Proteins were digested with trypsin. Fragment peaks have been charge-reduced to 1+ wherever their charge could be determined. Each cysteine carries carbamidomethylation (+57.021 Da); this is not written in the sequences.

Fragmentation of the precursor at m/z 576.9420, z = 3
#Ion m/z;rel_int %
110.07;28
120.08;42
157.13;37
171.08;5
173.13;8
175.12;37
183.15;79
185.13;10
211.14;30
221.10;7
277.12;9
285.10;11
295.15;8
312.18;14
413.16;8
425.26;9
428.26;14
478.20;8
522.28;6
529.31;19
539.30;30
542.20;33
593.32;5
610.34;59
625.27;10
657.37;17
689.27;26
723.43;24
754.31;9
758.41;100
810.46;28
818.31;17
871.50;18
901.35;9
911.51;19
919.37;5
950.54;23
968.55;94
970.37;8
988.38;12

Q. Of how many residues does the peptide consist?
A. It contains 15 residues.

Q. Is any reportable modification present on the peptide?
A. Yes, the peptide carries oxidation on M2.

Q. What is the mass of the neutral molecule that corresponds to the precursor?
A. (m/z − 1.00728) × 3 = 1727.804 Da.

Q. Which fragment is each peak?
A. 175.12: y1 +R | 312.18: y2 +H | 425.26: y3 +I | 539.30: y4 +N | 610.34: y5 +A | 723.43: y6 +L | 810.46: y7 +S | 911.51: y8 +T | 285.10: b2 +HM[Oxidation] | 413.16: b4 +GA | 542.20: b5 +E | 689.27: b6 +F | 818.31: b7 +E | 919.37: b8 +T | 295.15: y2-NH3 | 522.28: y4-NH3 | 593.32: y5-NH3 | 221.10: b2-CH4SO | 478.20: b5-CH4SO | 625.27: b6-CH4SO | 754.31: b7-CH4SO | 901.35: b8-H2O | 988.38: b9-H2O | 157.13: LA-CO internal | 185.13: LA internal | 277.12: EF internal | 110.07: immonium H | 120.08: immonium F

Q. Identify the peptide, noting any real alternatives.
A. HM[Oxidation]GAEFETSLANIHR (99%)